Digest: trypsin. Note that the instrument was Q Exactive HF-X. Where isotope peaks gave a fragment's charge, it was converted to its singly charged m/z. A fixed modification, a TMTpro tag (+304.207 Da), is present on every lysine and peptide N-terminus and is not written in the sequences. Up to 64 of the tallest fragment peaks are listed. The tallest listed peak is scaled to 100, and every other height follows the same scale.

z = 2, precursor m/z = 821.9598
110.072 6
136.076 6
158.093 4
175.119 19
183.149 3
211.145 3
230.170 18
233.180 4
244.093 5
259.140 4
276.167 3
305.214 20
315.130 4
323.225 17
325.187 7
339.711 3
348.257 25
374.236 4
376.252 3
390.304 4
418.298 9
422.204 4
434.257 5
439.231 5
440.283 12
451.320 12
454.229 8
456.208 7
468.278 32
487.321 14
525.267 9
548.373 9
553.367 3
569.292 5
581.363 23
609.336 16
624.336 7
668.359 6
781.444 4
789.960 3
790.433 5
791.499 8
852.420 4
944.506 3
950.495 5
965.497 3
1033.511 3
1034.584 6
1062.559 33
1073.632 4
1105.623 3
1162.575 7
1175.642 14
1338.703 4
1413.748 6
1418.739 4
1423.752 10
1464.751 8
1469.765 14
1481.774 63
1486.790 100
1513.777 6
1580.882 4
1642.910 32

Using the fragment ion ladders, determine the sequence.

Precursor record: m/z 821.9598 | charge 2+ | neutral mass 1641.905 Da.

The y ladder begins at 19.018 (water plus a proton) and is read from the C-terminus:
y1 175.119: +156.101 = R
y2 276.167: +101.048 = T
y3 439.231: +163.064 = Y
y5 609.336: +170.105 = tentatively A + V, or G + L/I, order unknown
y7 852.420: +243.084 = tentatively D + Q, or E + N, or G + W, order unknown
y8 965.497: +113.077 = L/I
y9 1062.559: +97.062 = P
y10 1175.642: +113.083 = L/I
Last y ion to whole peptide (MH+): 467.27 = Y with the terminal +304.21

b series, read from the N-terminus, beginning at a proton (1.007):
b1 468.278: +467.271 = Y with the terminal +304.21
b2 581.363: +113.085 = L/I
b4 791.499: +210.136 = tentatively L/I + P, order unknown
b6 1034.584: +243.085 = tentatively D + Q, or E + N, or G + W, order unknown
b7 1105.623: +71.039 = A

Between the cleavages of b 1105.623 and y 439.231, by the precursor mass: 99.07 = V

Combined: YLPL{243.085}AVYTR. These steps give only the mass of each gap. L = Leu or Ile.

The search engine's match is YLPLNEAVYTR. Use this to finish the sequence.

243.085 Da is NE, whose residues add up to 243.086.
The peptide's calculated mass is 1641.905 Da.

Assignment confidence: very strong
Peaks accounted for:
136.076  imm(Y)
158.093  y1-17
175.119  y1
259.140  y2-17
276.167  y2
305.214  whole tag
315.130  int. NEA
325.187  int. PLN
422.204  y3-17
439.231  y3
440.283  a1
454.229  int. PLNE
468.278  b1
525.267  int. PLNEA
553.367  a2
581.363  b2
609.336  y5
624.336  int. PLNEAV
791.499  b4
852.420  y7
965.497  y8
1034.584  b6
1062.559  y9
1105.623  b7
1175.642  y10
1642.910  precursor